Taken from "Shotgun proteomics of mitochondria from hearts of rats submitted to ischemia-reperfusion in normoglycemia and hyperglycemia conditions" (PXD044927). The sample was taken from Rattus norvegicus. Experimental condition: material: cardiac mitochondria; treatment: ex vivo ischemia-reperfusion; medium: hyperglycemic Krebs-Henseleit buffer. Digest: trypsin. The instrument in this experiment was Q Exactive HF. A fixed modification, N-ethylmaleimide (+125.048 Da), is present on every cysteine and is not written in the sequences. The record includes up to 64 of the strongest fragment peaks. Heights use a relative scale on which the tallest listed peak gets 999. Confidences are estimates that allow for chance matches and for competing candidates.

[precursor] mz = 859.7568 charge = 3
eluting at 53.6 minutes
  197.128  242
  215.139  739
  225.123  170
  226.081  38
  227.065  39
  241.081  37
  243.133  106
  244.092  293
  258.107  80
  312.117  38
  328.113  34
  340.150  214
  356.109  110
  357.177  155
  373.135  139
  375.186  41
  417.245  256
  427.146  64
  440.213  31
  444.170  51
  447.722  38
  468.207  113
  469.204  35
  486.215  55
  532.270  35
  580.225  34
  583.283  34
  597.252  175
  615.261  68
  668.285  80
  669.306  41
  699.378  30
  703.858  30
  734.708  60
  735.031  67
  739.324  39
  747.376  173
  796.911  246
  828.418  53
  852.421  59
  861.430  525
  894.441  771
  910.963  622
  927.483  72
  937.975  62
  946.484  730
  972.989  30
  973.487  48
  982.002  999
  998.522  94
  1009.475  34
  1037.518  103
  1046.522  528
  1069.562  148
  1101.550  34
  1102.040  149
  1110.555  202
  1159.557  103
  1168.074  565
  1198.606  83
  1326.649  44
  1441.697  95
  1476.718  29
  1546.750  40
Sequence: EIDQEAAVEVSQLRDPQHDLER (99%)
Modifications: none | Elemental formula: C107H173N33O41 | Monoisotopic mass: 2576.2467 Da | Precursor mass error: +0.7 ppm | Intensity explained: 85% | Backbone bonds with an ion: 15 of 21 | From protein: Cytochrome b-c1 complex subunit Rieske, mitochondrial (Uqcrfs1, P20788) | Protein's organism: Rattus norvegicus
Fragment annotation:
  197.128  242 <unassigned>
  215.139  739 <a2>
  225.123  170 <b2-18>
  226.081  38 <unassigned>
  227.065  39 <unassigned>
  241.081  37 <unassigned>
  243.133  106 <b2>
  244.092  293 <internal-DQ>
  258.107  80 <internal-QE>
  312.117  38 <unassigned>
  328.113  34 <unassigned>
  340.150  214 <b3-18>
  356.109  110 <unassigned>
  357.177  155 <internal-IDQ>
  373.135  139 <internal-DQE>
  375.186  41 <unassigned>
  417.245  256 <y3>
  427.146  64 <unassigned>
  440.213  31 <unassigned>
  444.170  51 <internal-DQEA>
  447.722  38 <y7(2+)>
  468.207  113 <b4-18>
  469.204  35 <unassigned>
  486.215  55 <b4>
  532.270  35 <y4>
  580.225  34 <unassigned>
  583.283  34 <y9(2+)>
  597.252  175 <b5-18>
  615.261  68 <b5>
  668.285  80 <b6-18>
  669.306  41 <unassigned>
  699.378  30 <unassigned>
  703.858  30 <y11(2+)>
  734.708  60 <unassigned>
  735.031  67 <unassigned>
  739.324  39 <b7-18>
  747.376  173 <y12(2+)>
  796.911  246 <y13(2+)>
  828.418  53 <unassigned>
  852.421  59 <y14-18(2+)>
  861.430  525 <y14(2+)>
  894.441  771 <y7>
  910.963  622 <y15(2+)>
  927.483  72 <unassigned>
  937.975  62 <y16-17(2+)>
  946.484  730 <y16(2+)>
  972.989  30 <y17-18(2+)>
  973.487  48 <y17-17(2+)>
  982.002  999 <y17(2+)>
  998.522  94 <unassigned>
  1009.475  34 <y8>
  1037.518  103 <y18-18(2+)>
  1046.522  528 <y18(2+)>
  1069.562  148 <unassigned>
  1101.550  34 <y19-18(2+)>
  1102.040  149 <y19-17(2+)>
  1110.555  202 <y19(2+)>
  1159.557  103 <y20-17(2+)>
  1168.074  565 <y20(2+)>
  1198.606  83 <unassigned>
  1326.649  44 <unassigned>
  1441.697  95 <unassigned>
  1476.718  29 <y12-17>
  1546.750  40 <unassigned>